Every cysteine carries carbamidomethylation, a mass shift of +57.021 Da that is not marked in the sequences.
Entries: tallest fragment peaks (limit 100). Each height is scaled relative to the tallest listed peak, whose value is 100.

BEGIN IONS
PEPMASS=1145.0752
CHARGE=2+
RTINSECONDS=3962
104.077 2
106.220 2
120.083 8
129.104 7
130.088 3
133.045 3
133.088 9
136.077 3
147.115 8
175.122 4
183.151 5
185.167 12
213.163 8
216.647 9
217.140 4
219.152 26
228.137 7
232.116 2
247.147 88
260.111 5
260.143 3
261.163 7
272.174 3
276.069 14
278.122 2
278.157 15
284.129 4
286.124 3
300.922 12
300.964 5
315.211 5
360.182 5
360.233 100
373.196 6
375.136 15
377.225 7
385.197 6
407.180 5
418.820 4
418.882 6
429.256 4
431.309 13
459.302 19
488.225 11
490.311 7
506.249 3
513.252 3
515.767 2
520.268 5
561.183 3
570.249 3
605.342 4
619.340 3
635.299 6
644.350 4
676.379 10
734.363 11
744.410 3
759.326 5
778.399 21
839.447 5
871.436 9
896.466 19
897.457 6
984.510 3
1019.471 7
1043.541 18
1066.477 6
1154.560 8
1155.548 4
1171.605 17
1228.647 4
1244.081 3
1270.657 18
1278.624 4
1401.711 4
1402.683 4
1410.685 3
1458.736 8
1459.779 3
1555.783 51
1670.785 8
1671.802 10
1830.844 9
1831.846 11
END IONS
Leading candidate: VFLVCDPGMVQFGYADLVMK (high, 99%)
PTMs: only the fixed ones | Chemical formula: C105H161N23O28S3 | Precursor error: +13.8 ppm | Explained intensity: 77% | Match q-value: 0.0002 | Observed mass: 2288.136 Da | Order taken from the database: V1-F2
Labelled peaks:
147.115 → y_1
278.157 → y_2
377.225 → y_3
490.311 → y_4
605.342 → y_5
676.379 → y_6
839.447 → y_7
896.466 → y_8
1043.541 → y_9
1171.605 → y_10
1270.657 → y_11
1401.711 → y_12
1458.736 → y_13
1555.783 → y_14
778.399 → y_14 2+
1830.844 → y_16
247.147 → b_2
360.233 → b_3
459.302 → b_4
619.340 → b_5
734.363 → b_6
1019.471 → b_9
129.104 → y_1-H2O
130.088 → y_1-NH3
1154.560 → y_10-NH3
219.152 → a_2
431.309 → a_4
185.167 → int. LV-CO
213.163 → int. LV
228.137 → int. VQ
232.116 → int. VC-CO
260.111 → int. VC
261.163 → int. FL
276.069 → int. CD
286.124 → int. PGM
373.196 → int. LVC
375.136 → int. VCD
385.197 → int. PGMV
488.225 → int. LVCD
506.249 → int. MVQF
513.252 → int. PGMVQ
520.268 → int. FLVC
120.083 → imm F
133.045 → imm C(cam)
136.077 → imm Y
1831.846 → y_16 iso1

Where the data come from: Sample details: material: bacterial cells; medium: meat simulation medium; time: exponential growth phase. Enzymatic digestion was performed using trypsin. Spectra were acquired by HCD fragmentation; the instrument was Q Exactive HF-X.